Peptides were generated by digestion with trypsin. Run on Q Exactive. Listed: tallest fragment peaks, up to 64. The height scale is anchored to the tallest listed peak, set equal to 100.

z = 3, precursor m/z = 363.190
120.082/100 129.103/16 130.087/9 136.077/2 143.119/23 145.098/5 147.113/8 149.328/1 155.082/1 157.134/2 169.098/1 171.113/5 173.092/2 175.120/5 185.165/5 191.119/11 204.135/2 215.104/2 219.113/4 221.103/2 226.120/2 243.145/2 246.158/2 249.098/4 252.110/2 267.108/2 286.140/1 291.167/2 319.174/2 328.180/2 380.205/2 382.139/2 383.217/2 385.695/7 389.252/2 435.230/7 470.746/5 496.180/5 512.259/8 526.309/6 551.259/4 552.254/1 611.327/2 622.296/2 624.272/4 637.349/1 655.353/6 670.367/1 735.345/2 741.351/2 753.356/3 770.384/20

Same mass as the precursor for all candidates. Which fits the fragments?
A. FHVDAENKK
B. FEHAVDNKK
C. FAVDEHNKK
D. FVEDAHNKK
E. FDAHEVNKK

C, that is, FAVDEHNKK. Matched b and y ion counts: 3 for A, 3 for B, 10 for C, 4 for D and 3 for E.

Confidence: 99%
Ion assignments: {"Imm-F": 120.082, "int AV-CO": 143.119, "y6": 770.384, "y1-H2O": 129.103, "a2": 191.119, "y1-NH3": 130.087, "y1": 147.113, "y6++": 385.695, "y7++": 435.230, "y5": 655.353, "y4": 526.309, "int DEHN": 496.180, "y8++": 470.746, "int AV": 171.113, "b2": 219.113, "int EH-H2O": 249.098, "y6-NH3": 753.356, "y3": 389.252, "int DEH": 382.139, "int EH": 267.108, "y5-H2O++": 319.174, "int NK": 243.145, "y5++": 328.180, "int HNK": 380.205, "int HN": 252.110, "int VD": 215.104, "y5-H2O": 637.349, "int AVD": 286.140}